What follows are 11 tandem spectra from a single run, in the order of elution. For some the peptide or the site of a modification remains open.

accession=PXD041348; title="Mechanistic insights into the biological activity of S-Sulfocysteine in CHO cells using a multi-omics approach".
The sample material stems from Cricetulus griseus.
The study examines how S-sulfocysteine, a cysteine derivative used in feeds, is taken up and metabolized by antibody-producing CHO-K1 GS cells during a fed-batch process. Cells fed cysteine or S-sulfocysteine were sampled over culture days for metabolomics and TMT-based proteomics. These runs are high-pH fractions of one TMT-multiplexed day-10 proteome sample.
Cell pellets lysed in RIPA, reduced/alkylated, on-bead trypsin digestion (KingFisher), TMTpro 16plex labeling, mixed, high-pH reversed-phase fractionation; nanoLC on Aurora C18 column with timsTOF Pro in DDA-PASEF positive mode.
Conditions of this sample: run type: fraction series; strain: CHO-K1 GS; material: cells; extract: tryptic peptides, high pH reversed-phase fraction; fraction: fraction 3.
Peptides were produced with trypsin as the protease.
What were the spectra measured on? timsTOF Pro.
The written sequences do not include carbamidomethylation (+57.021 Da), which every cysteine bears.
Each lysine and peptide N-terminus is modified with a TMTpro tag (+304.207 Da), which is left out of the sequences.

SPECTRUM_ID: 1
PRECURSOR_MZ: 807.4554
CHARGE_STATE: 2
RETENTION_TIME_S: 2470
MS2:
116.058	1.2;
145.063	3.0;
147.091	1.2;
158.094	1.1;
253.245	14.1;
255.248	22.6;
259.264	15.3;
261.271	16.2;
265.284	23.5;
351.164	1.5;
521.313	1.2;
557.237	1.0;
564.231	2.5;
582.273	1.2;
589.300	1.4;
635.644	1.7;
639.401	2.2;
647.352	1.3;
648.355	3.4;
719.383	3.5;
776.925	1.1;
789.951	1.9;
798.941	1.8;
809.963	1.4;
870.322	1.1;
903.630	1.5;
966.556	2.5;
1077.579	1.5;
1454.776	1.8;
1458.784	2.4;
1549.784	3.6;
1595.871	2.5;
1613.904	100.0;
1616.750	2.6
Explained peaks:
  639.401 y3 +TSK
  966.556 y7
  648.355 b4
  1077.579 y8-NH3
  798.941 parent-NH3++
  1613.904 parent
Top candidate: SGAQAGAQTSK
Estimated confidence: low
Neutral mass: 1612.896 Da

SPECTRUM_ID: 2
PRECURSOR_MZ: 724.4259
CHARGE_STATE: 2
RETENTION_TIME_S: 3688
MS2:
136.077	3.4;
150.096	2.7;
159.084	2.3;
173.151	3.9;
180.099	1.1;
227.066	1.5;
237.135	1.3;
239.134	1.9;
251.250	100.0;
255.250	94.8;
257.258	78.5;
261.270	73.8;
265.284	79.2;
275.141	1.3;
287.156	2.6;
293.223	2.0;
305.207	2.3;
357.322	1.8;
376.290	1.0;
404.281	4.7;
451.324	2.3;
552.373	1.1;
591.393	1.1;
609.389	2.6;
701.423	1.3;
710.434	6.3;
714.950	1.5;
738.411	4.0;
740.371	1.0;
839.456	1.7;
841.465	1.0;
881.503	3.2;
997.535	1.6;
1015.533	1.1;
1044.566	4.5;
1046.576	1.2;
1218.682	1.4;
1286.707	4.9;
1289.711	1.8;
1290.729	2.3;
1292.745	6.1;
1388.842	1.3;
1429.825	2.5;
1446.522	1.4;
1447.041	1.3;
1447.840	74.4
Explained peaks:
  451.324 y1 +K
  552.373 y2 +T
  609.389 y3 +G
  710.434 y4 +T
  881.503 y6 +GN
  1044.566 y7 +Y
  404.281 b1 +V
  738.411 b4 +YGN
  839.456 b5 +T
  997.535 b7 +GT
  376.290 a1
  1447.840 parent
  136.077 imm Y
Top candidate: VYGNTGTK
Estimated confidence: high
Error: +3.1 ppm; Intensity explained: 19%; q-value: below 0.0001; Neutral mass: 1446.837 Da

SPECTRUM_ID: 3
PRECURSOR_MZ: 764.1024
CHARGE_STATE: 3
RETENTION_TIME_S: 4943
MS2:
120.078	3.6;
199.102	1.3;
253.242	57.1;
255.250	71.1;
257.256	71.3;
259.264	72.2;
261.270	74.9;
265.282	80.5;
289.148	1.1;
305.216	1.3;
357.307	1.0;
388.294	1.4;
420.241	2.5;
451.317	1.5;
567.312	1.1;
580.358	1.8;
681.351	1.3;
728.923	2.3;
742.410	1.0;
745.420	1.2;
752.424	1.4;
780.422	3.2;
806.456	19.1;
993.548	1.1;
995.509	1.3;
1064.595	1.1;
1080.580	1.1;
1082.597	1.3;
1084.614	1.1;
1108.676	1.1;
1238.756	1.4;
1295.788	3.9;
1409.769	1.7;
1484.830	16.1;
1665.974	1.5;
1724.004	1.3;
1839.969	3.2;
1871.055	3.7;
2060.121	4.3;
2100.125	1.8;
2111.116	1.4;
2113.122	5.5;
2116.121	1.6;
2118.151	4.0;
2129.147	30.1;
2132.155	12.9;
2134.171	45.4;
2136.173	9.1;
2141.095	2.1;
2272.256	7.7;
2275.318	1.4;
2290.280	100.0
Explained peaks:
  451.317 y1 +K
  580.358 y2 +E
  806.456 y4 +PE
  1238.756 y5 +K
  1295.788 y6 +G
  1724.004 y11
  1871.055 y12 +F
  420.241 b1 +D
  567.312 b2 +F
  681.351 b4 +GG
  780.422 b5 +V
  995.509 b7 +TN
  1484.830 b9 +GK
  1839.969 b12 +PEE
  752.424 a5
  2290.280 parent
  120.078 imm F
  305.216 cleaved tag
Top candidate: DFGGVTNGKPEEK
Estimated confidence: high
Error: +2.9 ppm; Intensity explained: 23%; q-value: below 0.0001; Neutral mass: 2289.285 Da

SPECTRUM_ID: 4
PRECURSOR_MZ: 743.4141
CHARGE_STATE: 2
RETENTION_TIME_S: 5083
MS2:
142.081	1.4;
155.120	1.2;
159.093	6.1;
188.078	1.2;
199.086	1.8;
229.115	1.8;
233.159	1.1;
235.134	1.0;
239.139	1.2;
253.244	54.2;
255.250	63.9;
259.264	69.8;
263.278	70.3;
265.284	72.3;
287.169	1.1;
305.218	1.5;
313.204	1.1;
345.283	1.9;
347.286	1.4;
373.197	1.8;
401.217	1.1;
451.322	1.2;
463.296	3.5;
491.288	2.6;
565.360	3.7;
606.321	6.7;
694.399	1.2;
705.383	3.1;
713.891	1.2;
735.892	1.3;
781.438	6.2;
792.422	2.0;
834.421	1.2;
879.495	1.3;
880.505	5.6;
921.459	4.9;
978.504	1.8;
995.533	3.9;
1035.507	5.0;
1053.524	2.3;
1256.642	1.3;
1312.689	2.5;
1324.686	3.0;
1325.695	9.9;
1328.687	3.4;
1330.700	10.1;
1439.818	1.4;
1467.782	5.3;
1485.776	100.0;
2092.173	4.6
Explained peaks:
  451.322 y1 +K
  565.360 y2 +N
  694.399 y3 +E
  781.438 y4 +S
  880.505 y5 +V
  995.533 y6 +D
  491.288 b1 +W
  606.321 b2 +D
  705.383 b3 +V
  792.422 b4 +S
  921.459 b5 +E
  1035.507 b6 +N
  978.504 y6-NH3
  463.296 a1
  159.093 imm W
Top candidate: WDVSENK
Estimated confidence: high
Error: +1.1 ppm; Intensity explained: 10%; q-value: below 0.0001; Neutral mass: 1484.814 Da

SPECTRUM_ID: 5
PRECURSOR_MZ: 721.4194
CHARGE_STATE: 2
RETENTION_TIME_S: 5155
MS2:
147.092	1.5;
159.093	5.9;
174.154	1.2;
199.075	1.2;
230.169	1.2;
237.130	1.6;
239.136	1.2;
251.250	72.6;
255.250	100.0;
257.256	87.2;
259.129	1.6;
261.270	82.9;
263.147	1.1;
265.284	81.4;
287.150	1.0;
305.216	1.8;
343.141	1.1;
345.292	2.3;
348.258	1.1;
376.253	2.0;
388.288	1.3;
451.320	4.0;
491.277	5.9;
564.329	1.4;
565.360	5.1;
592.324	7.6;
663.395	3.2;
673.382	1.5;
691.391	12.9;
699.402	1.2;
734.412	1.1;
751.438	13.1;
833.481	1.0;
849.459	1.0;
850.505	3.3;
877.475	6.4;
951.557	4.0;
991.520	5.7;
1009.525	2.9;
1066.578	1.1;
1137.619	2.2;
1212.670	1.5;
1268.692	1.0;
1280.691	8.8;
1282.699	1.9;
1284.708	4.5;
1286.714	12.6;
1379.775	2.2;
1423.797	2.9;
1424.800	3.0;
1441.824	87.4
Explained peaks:
  451.320 y1 +K
  565.360 y2 +N
  751.438 y3 +W
  850.505 y4 +V
  951.557 y5 +T
  1066.578 y6 +D
  376.253 b1 +A
  491.277 b2 +D
  592.324 b3 +T
  691.391 b4 +V
  877.475 b5 +W
  991.520 b6 +N
  734.412 y3-NH3
  833.481 y4-NH3
  673.382 b4-H2O
  348.258 a1
  564.329 a3
  663.395 a4
  1441.824 parent
  159.093 imm W
  305.216 cleaved tag
Top candidate: ADTVWNK
Estimated confidence: high
Error: +1.4 ppm; Intensity explained: 27%; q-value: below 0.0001; Neutral mass: 1440.824 Da

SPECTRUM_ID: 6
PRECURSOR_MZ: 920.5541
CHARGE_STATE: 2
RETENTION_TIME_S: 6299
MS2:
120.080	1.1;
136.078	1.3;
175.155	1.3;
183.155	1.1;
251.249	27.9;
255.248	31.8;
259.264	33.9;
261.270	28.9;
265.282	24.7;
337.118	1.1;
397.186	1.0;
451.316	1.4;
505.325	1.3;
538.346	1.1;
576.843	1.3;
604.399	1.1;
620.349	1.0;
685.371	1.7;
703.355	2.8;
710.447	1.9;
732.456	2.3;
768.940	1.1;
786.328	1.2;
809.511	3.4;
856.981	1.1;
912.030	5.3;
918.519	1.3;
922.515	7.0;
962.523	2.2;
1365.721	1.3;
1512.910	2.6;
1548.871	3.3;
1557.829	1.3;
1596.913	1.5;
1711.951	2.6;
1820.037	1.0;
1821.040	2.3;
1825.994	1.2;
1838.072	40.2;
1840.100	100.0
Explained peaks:
  451.316 y1 +K
  538.346 y2 +S
  710.447 y4 +TA
  809.511 y5 +V
  505.325 b2 +SL
  604.399 b3 +V
  732.456 b4 +Q
  918.519 b6 +GE
  912.030 parent-NH3++
  1840.100 parent
Top candidate: SLVQGELVTASK
Estimated confidence: high
Error: -1.4 ppm; Intensity explained: 34%; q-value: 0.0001; Neutral mass: 1839.094 Da

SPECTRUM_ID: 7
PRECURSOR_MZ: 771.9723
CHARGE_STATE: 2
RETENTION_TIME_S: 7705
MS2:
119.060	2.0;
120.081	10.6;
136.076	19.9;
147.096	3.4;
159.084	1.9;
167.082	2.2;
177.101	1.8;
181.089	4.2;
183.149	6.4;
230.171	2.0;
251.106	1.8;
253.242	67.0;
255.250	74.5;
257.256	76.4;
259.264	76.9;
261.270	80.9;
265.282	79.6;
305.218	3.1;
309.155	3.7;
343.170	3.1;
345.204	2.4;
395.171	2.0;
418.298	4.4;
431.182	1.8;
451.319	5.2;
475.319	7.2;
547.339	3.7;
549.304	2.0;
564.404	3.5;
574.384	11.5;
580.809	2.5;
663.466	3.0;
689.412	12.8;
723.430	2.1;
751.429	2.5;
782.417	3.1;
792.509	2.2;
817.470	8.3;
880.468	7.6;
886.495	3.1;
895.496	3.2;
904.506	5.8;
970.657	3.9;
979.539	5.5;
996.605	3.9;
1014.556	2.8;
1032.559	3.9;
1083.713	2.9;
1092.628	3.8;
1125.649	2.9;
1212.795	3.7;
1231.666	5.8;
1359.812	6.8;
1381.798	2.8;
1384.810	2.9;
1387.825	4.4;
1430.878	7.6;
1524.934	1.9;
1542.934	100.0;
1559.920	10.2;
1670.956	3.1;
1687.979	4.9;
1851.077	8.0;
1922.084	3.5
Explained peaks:
  451.319 y1 +K
  564.404 y2 +L
  663.466 y3 +V
  792.509 y4 +E
  996.605 y6 +GF
  1125.649 y7 +E
  418.298 b1 +I
  547.339 b2 +E
  751.429 b4 +GF
  880.468 b5 +E
  979.539 b6 +V
  1092.628 b7 +L
  723.430 a4
  1542.934 parent
  120.081 imm F
Top candidate: IEGFEVLK
Estimated confidence: high
Error: -0.9 ppm; Intensity explained: 20%; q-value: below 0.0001; Neutral mass: 1541.930 Da
Apparently also in the isolation window: GIVDQSQQAYQEAFEISKK (4+, m/z 771.18): b2 475.319, b3 574.384, b4 689.412, b5 817.470, b6 904.506, y3 970.657, b7 1032.559, y7 1430.878, y8 1559.920, y9 1687.979, y11 1922.084

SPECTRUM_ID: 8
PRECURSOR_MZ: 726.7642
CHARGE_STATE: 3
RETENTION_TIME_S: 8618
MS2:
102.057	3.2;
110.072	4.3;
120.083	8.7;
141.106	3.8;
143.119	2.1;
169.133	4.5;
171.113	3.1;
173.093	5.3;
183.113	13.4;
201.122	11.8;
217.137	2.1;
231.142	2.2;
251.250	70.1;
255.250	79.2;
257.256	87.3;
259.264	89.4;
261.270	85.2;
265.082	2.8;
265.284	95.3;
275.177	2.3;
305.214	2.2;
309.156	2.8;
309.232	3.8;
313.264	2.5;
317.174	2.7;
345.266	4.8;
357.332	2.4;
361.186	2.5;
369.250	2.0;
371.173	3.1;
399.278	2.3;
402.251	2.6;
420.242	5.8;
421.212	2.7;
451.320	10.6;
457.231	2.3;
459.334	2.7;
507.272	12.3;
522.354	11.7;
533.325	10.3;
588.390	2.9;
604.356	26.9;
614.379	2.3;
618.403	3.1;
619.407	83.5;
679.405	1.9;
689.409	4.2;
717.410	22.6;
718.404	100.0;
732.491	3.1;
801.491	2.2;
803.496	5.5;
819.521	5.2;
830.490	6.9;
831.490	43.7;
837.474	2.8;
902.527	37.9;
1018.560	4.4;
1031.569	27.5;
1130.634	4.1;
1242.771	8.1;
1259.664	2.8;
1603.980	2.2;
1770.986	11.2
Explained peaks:
  451.320 y1 +K
  507.272 b2 +SD
  717.410 b4 +PL
  830.490 b5 +L
  1259.664 b9
  689.409 a4
  305.214 cleaved tag
Top candidate: SDPLLVSQDLLEIK
Estimated confidence: low
Neutral mass: 2177.271 Da

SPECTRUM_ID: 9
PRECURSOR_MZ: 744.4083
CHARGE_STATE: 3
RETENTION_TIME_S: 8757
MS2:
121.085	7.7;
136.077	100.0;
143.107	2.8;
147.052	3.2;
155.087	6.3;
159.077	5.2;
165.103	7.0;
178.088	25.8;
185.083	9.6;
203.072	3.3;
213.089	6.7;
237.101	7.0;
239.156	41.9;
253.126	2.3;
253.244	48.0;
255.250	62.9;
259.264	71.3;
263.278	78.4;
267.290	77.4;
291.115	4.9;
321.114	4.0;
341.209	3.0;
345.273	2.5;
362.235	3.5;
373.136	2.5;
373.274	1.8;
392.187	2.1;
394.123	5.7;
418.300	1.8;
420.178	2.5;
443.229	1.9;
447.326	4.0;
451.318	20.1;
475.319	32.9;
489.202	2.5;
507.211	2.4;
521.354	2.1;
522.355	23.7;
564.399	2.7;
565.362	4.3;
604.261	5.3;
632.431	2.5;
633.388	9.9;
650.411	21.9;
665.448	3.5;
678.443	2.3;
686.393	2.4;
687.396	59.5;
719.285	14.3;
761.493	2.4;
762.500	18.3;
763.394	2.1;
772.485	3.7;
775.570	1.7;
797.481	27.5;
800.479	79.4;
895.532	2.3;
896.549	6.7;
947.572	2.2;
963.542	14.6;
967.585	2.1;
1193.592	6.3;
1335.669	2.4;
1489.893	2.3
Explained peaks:
  451.318 y1 +K
  522.355 y2 +A
  650.411 y3 +Q
  797.481 y4 +F
  896.549 y5 +V
  967.585 y6 +A
  362.235 b1 +G
  475.319 b2 +I
  687.396 b4 +PD
  800.479 b5 +L
  963.542 b6 +Y
  1193.592 b8 +DD
  1335.669 b10 +AA
  633.388 y3-NH3
  447.326 a2
  772.485 a5
  373.136 internal-DDAA
  394.123 internal-YDD
  604.261 internal-PDLYD
  719.285 internal-PDLYDD
  136.077 imm Y
Top candidate: GIPDLYDDAAVFQAK
Estimated confidence: very high
Error: -4.5 ppm; Intensity explained: 45%; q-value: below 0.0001; Neutral mass: 2230.203 Da

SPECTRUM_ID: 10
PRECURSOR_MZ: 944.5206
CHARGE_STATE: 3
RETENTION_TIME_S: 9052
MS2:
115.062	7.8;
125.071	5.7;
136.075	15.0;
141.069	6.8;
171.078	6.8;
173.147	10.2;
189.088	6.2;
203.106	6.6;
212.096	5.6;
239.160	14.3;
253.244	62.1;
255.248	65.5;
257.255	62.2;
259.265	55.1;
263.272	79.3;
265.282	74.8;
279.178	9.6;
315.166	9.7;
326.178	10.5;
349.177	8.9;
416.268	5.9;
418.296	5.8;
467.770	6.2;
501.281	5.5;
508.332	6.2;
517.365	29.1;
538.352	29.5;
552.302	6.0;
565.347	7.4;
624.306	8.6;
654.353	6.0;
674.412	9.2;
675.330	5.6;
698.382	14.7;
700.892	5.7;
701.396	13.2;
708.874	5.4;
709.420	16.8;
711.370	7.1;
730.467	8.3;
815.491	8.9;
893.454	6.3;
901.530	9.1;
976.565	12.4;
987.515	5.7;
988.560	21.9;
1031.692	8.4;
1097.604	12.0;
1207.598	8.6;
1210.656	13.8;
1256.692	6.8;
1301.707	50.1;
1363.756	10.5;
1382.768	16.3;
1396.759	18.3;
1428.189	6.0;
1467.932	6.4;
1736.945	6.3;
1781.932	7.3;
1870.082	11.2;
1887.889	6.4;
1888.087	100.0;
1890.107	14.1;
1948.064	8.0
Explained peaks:
  538.352 y2 +SK
  901.530 y5 +SYL
  988.560 y6 +S
  418.296 b1 +L
  517.365 b2 +V
  1301.707 b9
  1382.768 b10-H2O
  136.075 imm Y
Top candidate: LVPNM[+15.9949]TPEVVSEQVSSYLSK
Estimated confidence: high
Error: +4.1 ppm; Intensity explained: 16%; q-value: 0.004; Neutral mass: 2830.540 Da

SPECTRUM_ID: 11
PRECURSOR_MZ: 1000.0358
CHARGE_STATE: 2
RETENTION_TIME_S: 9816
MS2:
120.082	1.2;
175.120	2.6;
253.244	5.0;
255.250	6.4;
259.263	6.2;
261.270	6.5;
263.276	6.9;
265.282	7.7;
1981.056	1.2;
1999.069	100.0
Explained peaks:
  175.120 y1 +R
  1999.069 parent
  120.082 imm F
Top candidate: SETSGSFEDALLAIVR
Estimated confidence: low
Neutral mass: 1998.057 Da